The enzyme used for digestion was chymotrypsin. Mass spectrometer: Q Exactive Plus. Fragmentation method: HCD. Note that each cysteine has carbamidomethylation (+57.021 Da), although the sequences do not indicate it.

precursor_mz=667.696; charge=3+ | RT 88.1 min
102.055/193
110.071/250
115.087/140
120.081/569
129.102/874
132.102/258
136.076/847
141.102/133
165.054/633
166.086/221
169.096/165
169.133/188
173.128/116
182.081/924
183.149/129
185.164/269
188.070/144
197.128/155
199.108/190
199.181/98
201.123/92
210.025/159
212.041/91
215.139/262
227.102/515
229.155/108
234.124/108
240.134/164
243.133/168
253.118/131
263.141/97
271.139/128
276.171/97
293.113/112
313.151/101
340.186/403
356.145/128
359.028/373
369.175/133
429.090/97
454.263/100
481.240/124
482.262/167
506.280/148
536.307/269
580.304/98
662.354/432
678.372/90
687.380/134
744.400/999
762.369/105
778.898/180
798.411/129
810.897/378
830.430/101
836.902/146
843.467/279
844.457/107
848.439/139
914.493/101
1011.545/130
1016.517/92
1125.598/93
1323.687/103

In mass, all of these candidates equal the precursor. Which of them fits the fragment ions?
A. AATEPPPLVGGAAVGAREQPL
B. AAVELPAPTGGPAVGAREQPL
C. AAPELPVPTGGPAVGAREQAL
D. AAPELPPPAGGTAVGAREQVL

Select C (AAPELPVPTGGPAVGAREQAL). b and y ions matched: 5 for A, 2 for B, 14 for C and 5 for D.

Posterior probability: 99%
Fragment ions: 102.055 Imm-E; 115.087 a2; 132.102 y1; 240.134 b3; 313.151 PTGG internal; 340.186 PEL internal; 369.175 b4; 454.263 a5; 481.240 PTGGPA internal; 482.262 b5; 506.280 y10++; 536.307 PELPV internal; 662.354 y14++; 678.372 b7; 687.380 y6; 744.400 y7; 843.467 y8; 914.493 y9; 1011.545 y10; 1125.598 y12; 1323.687 y14